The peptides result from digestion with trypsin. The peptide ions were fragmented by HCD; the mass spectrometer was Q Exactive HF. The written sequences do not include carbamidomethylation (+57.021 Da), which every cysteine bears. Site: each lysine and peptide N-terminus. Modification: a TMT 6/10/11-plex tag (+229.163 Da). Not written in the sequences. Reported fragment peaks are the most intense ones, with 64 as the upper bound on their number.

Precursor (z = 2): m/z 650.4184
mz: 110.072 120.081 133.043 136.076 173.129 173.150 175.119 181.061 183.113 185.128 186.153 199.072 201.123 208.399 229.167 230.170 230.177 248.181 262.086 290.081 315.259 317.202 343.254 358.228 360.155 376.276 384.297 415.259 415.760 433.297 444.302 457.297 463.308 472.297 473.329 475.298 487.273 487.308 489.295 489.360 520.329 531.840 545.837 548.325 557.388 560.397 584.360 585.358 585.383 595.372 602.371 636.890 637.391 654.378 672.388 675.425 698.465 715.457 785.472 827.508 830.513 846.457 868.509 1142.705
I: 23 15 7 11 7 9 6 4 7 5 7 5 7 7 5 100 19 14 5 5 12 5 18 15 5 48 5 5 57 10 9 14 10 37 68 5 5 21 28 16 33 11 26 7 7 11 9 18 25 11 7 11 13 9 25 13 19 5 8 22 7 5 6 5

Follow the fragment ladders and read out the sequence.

The precursor m/z of 650.4184 at charge 2+ translates to a neutral mass of 1298.822 Da.

With water plus a proton (19.018) as the starting point, the y ladder from the C-terminus reads:
y1 376.276: +357.258 = K(+229.16)
y2 473.329: +97.053 = P
y3 602.371: +129.042 = E
y4 715.457: +113.086 = L/I
Intact peptide (MH+) less the final y ion: 584.37 = residues left unassigned

Starting from a proton (1.007), the b series reads from the N-terminus:
b1 343.254: +342.247 = L/I with the terminal +229.16
b2 472.297: +129.043 = E
b3 585.383: +113.086 = L/I
b4 698.465: +113.082 = L/I
b5 827.508: +129.043 = E
From the last b ion up to MH+ less water: 454.31 = tentatively K(+229.16) + P, order unknown

Match = LELLEPK, mass (calc.) = 1298.822 Da. Telling L from I takes more than these masses.

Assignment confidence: 99%
What each peak is: 376.276 is y1; 473.329 is y2; 602.371 is y3; 715.457 is y4; 358.228 is y4 2+; 343.254 is b1; 472.297 is b2; 585.383 is b3; 698.465 is b4; 827.508 is b5; 584.360 is y3-H2O; 315.259 is a1; 444.302 is a2; 557.388 is a3; 230.170 is tag ion